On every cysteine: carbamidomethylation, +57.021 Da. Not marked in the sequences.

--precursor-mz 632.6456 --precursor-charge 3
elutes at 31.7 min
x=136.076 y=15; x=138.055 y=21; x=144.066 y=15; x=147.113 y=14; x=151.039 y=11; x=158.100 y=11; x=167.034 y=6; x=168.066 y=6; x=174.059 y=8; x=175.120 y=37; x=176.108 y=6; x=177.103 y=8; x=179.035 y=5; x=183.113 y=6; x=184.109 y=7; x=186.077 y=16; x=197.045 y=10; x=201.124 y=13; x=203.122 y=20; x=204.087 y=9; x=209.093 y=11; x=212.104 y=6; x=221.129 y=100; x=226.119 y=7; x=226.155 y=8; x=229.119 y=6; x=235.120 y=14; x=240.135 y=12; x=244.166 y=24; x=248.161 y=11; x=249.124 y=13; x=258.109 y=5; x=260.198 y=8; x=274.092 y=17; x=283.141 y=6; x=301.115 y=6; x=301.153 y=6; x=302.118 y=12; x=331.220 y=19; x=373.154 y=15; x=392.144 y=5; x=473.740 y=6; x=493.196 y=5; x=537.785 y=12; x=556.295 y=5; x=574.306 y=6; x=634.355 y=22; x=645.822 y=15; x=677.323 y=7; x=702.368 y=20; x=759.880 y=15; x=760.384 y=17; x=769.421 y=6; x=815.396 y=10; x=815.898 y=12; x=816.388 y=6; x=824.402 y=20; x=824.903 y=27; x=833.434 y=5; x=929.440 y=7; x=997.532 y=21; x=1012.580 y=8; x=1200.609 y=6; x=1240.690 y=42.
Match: TFEDISEKGSLDQDRR
Posterior probability: 99%
Molecular formula: C78H126N24O31 | Error: +6.8 ppm | Matched intensity: 41% | Protein match: Glutathione synthetase (GSS, P48637) | Order not shown by the fragments: T1-F2, S6-E7, G9-D12, Q13-D14
What each peak is:
175.12 → y1
221.13 → a2
249.12 → b2
331.22 → y2
392.14 → int(FED)
473.74 → y8^2
493.20 → b4
537.79 → y9^2
556.30 → y4-H2O
574.31 → y4
645.82 → y11^2
702.37 → y12^2
759.88 → y13^2
760.38 → y13^2 isotope
815.40 → y14-H2O^2
815.90 → y14-H2O^2 isotope
824.40 → y14^2
824.90 → y14^2 isotope
929.44 → y8-NH3

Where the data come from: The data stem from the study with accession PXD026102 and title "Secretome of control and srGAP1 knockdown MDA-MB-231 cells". The sample was taken from Homo sapiens. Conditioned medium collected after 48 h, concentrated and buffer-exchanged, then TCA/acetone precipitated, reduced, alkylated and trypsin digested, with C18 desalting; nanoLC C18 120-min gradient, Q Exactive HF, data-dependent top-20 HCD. Sample details: strain: MDA-MB-231; material: conditioned medium (secretome); health: breast cancer; time: 48 h conditioning. Peptides were generated by digestion with trypsin. Recorded on Q Exactive HF.